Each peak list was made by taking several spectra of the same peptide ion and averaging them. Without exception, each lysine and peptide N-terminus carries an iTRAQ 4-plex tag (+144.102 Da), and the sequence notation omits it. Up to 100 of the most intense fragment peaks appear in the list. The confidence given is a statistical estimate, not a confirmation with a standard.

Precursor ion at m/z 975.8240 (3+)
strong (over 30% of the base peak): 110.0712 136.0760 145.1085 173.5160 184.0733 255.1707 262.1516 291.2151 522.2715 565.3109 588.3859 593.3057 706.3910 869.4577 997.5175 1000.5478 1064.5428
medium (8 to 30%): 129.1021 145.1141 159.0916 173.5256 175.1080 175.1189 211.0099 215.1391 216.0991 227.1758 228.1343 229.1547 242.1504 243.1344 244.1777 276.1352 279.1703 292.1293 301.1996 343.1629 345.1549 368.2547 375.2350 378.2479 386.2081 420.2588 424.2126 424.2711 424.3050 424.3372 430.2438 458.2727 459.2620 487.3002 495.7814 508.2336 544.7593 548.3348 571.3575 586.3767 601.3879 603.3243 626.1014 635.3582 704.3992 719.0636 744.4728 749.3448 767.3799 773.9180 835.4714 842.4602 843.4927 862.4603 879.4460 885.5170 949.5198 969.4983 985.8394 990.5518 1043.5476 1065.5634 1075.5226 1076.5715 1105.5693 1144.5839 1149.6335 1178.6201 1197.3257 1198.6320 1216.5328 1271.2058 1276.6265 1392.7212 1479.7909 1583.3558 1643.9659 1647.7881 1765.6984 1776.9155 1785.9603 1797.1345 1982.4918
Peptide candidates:
1. EVGYLYQFGANFTNLDNSLLM(ox)ISR (confident)
Mods: oxidation on M21
Formula: C129[13C]3H201N32[15N]O40S
Cleavages seen: 15 of 23
Explained peaks: 136.0760 [imm Y], 145.1085 [intact tag], 175.1189 [y1], 262.1516 [y2], 276.1352 [int FGA], 343.1629 [int NLD], 375.2350 [y3], 430.2438 [b3], 458.2727 [y4-CH4SO], 487.3002 [int LLM(ox)I], 522.2715 [y4], 565.3109 [a4], 571.3575 [y5-CH4SO], 593.3057 [b4], 635.3582 [y5], 706.3910 [b5], 835.4714 [y7], 869.4577 [b6], 885.5170 [y8-CH4SO], 949.5198 [y8], 997.5175 [b7], 1000.5478 [y9-CH4SO], 1064.5428 [y9], 1065.5634 [y9 13C], 1144.5839 [b8], 1392.7212 [y12]

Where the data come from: Source species: Plasmodium falciparum. Dissociation method: HCD.